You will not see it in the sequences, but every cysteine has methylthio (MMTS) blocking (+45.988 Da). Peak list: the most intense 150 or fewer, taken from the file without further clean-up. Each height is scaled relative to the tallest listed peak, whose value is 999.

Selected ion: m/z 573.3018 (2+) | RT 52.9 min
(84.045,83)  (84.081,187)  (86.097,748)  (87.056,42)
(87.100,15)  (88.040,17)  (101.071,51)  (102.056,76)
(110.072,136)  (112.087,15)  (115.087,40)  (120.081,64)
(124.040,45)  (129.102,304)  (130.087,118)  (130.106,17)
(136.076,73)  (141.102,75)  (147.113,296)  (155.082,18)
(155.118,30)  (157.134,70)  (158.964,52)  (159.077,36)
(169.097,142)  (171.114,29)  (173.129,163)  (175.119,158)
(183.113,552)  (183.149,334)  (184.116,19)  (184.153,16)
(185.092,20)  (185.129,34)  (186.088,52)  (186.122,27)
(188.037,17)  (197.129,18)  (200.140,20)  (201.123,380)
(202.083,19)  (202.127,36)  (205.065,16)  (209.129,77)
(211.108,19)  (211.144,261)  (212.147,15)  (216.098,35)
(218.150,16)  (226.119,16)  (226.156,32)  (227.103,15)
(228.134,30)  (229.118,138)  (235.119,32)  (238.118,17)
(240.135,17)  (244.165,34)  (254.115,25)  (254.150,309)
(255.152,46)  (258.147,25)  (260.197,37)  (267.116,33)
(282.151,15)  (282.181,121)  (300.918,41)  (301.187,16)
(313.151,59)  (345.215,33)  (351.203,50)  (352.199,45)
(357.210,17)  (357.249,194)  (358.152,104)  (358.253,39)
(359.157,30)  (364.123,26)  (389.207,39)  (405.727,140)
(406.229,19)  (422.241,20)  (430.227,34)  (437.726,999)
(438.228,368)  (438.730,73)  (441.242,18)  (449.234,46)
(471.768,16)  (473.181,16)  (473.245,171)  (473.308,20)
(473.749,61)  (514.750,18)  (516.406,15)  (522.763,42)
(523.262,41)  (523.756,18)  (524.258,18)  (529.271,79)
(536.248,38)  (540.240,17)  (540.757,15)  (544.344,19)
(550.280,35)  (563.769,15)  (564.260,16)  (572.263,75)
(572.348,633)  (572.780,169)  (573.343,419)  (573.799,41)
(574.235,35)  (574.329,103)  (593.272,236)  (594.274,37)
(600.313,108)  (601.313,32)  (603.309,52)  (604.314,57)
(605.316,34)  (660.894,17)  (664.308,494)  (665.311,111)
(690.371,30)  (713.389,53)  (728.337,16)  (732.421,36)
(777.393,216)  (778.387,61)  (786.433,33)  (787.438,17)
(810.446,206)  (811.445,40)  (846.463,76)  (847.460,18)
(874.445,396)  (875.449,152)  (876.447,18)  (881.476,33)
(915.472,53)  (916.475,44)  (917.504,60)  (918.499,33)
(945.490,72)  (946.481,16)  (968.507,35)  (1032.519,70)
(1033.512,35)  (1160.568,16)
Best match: LSAPLAGM[Oxidation]GNAK
Match probability: 0.99
PTMs: oxidation on M8; Chemical formula: C48H84N14O16S; Matched intensity: 64%; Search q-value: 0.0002; From protein: CLIP-associating protein 2 (CLASP2, O75122); Observed mass: 1144.589 Da; Residues whose order the peaks leave open: M8-N10
Matched peaks: 437.726: y(9)²⁺, 86.097: imm(L/I), 183.113: b(2)-H2O, 664.308: y(7), 874.445: y(9), 201.123: b(2), 438.228: y(9)²⁺ iso1, 183.149: int. PL-CO, 254.150: b(3)-H2O, 129.102: y(1)-H2O, 147.113: y(1), 211.144: int. PL, 593.272: y(6), 777.393: y(8), 810.446: y(9)-CH4SO, 84.081: imm(K-NH3), 473.245: y(10)²⁺, 173.129: a(2), 875.449: y(9) iso1, 169.097: int. AP, 405.727: y(9)-CH4SO²⁺, 282.181: int. APL, 130.087: y(1)-NH3, 665.311: y(7) iso1, 600.313: y(7)-CH4SO, 529.271: y(6)-CH4SO, 141.102: int. AP-CO, 438.730: y(9)²⁺ iso2, 945.490: y(10), 157.134: int. LA-CO, 1032.519: y(11), 473.749: y(10)²⁺ iso1, 713.389: y(8)-CH4SO, 186.088: int. NA, 351.203: b(4)-H2O, 255.152: b(3)-H2O iso1, 87.056: imm(N), 811.445: y(9)-CH4SO iso1, 536.248: y(5), 594.274: y(6) iso1, 159.077: int. SA, 202.127: b(2) iso1, 244.165: a(3), 185.129: int. LA, 601.313: y(7)-CH4SO iso1, 200.140: y(2)-H2O, 406.229: y(9)-CH4SO²⁺ iso1, 184.116: b(2)-H2O iso1, 876.447: y(9) iso2, 130.106: y(1)-H2O iso1, 205.065: int. GM[Oxidation], 184.153: int. PL-CO iso1, 218.150: y(2), 212.147: int. PL iso1, 87.100: imm(L/I) iso1

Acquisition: The sample originates from Homo sapiens. The study identifies PHF3 as a reader of the phosphorylated RNA polymerase II C-terminal domain and a regulator of transcription and mRNA stability. This dataset maps the PHF3 interactome: FLAG-tagged PHF3 was transiently expressed in HEK293T cells and immunoprecipitated with anti-FLAG beads, with empty-vector immunoprecipitations as controls, across several independent experiments. Experimental condition: strain: HEK293T; material: cells (anti-FLAG immunoprecipitate); treatment: empty vector control; time: 48 h after transfection; extract: glycine eluate, trypsin digest. Proteolysis was carried out with trypsin. Instrument: Q Exactive (fragmentation by HCD).